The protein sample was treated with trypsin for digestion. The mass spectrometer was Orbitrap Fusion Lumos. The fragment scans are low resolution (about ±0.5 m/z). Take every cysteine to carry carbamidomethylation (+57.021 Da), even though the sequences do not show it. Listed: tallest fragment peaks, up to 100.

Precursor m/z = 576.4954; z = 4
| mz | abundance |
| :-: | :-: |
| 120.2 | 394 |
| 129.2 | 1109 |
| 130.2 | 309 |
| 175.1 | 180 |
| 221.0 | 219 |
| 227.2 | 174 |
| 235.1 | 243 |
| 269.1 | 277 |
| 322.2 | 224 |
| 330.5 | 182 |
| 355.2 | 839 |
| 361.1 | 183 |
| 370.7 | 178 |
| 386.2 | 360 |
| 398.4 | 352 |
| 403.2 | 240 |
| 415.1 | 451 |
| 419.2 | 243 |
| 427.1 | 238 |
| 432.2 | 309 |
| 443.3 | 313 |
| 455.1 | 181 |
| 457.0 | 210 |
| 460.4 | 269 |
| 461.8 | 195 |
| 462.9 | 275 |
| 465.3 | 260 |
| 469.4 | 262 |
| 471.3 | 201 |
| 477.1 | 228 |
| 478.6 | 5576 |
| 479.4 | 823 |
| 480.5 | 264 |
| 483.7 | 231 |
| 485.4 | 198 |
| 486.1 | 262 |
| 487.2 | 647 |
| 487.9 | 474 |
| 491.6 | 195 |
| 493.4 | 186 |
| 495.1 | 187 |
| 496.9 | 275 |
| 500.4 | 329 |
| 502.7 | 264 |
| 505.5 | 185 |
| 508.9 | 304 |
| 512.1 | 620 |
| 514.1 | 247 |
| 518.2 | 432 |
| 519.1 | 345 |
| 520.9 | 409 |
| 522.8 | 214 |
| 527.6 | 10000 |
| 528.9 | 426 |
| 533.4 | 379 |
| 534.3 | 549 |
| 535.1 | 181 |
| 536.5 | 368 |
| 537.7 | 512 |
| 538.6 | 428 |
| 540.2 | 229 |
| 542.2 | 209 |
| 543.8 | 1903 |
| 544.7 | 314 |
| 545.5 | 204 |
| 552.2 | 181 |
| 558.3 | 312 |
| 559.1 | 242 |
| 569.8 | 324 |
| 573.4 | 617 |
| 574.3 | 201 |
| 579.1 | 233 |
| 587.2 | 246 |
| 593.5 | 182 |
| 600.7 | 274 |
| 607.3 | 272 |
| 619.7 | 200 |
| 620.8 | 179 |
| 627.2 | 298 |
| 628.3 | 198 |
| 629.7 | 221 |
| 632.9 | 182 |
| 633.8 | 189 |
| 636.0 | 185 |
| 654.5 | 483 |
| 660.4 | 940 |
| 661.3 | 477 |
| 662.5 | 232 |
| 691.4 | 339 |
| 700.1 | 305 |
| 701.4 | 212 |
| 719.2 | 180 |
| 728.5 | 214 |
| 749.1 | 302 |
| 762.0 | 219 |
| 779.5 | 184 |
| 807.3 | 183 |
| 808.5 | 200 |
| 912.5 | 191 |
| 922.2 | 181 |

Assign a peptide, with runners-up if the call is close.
{"VKDNRDS(ph)DQDQDFSSAHMK": "very strong"}

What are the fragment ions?
120.2 (immonium F), 129.2 (y1-H2O), 520.9 (b9-H3PO4++), 573.4 (y5), 574.3 (y5 isotope), 660.4 (y6), 661.3 (y6 isotope), 728.5 (b6)

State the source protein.
Putative transcription factor SEF1 (SEF1, P34228), residues 2 to 20.

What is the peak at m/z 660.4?
The signal at m/z 660.4 is annotated y6: the last 6 residues (SSAHMK), charge 1+.

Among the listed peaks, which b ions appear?
b6.